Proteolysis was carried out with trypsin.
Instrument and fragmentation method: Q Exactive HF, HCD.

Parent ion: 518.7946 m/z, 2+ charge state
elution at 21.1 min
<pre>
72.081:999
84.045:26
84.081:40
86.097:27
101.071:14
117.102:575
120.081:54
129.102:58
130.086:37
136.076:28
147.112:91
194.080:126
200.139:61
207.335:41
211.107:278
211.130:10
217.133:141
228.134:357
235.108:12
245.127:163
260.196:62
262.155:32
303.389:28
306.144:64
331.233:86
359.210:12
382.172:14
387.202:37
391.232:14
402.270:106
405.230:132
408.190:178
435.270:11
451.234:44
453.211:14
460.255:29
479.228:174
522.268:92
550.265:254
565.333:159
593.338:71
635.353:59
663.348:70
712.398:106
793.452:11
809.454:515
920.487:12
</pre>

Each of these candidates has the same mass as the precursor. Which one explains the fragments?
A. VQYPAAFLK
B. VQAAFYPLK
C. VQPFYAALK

C - VQPFYAALK. Looking at matched b and y ions, we get 5 for A, 5 for B and 9 for C.

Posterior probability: 99%
Fragment matches:
imm(V) 72.081
y7 809.454
b2 228.134
b2-NH3 211.107
internal-PFYAA 550.265
internal-PFY 408.190
internal-PFYA 479.228
internal-PF 245.127
y5 565.333
internal-PF-CO 217.133
y7++ 405.230
y6 712.398
y4 402.270
y1 147.112
y3 331.233
internal-PFYAAL 663.348
internal-YAA 306.144
y2 260.196
a2 200.139
y1-H2O 129.102
imm(F) 120.081
imm(K-NH3) 84.081
y1-NH3 130.086
imm(Y) 136.076
imm(L/I) 86.097
imm(Q-NH3) 84.045
internal-FYA 382.172
imm(Q) 101.071
internal-FYAA 453.211
internal-YA 235.108
y8-NH3 920.487